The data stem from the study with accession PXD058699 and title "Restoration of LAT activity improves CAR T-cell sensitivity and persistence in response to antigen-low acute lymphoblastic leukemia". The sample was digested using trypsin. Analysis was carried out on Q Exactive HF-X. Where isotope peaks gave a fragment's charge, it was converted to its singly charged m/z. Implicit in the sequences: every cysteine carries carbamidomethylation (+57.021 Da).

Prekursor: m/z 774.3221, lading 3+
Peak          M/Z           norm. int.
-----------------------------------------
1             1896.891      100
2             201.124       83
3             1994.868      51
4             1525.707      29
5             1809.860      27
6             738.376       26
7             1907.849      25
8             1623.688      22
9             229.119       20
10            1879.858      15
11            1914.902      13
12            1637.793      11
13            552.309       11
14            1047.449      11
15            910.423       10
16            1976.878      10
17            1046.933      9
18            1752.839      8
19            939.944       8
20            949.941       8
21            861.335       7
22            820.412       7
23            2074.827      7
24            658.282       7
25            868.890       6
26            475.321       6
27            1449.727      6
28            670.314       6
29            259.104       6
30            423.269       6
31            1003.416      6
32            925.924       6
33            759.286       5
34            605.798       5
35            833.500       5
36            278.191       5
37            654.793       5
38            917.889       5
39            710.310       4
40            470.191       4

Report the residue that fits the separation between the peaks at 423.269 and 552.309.
Between the peaks lies a gap of 129.040, matching glutamate (E), for which the residue mass is 129.043.

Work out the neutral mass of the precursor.
M = (m/z − 1.00728) × 3 = 2319.944 Da.

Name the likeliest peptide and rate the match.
{"DLSGNLWER[Label:13C(6)]S[Phospho]S[Phospho]GDGEELER[Label:13C(6)]": "99%"}

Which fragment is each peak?
423.269 -> y3 +LER[Label:13C(6)], 552.309 -> y4 +E, 738.376 -> y6 +GE, 910.423 -> y8 +GD, 861.335 -> y13++, 917.889 -> y14++ +L, 1003.416 -> y16++ +GN, 1046.933 -> y17++ +S, 229.119 -> b2 +DL, 654.793 -> y11-H3PO4++, 759.286 -> y12-H2O++, 1623.688 -> y13-H3PO4, 868.890 -> y14-H3PO4++, 925.924 -> y15-H3PO4++, 1907.849 -> y16-H3PO4, 1994.868 -> y17-H3PO4, 2074.827 -> y17-H2O, 470.191 -> b5-NH3, 201.124 -> a2, 259.104 -> int. SGN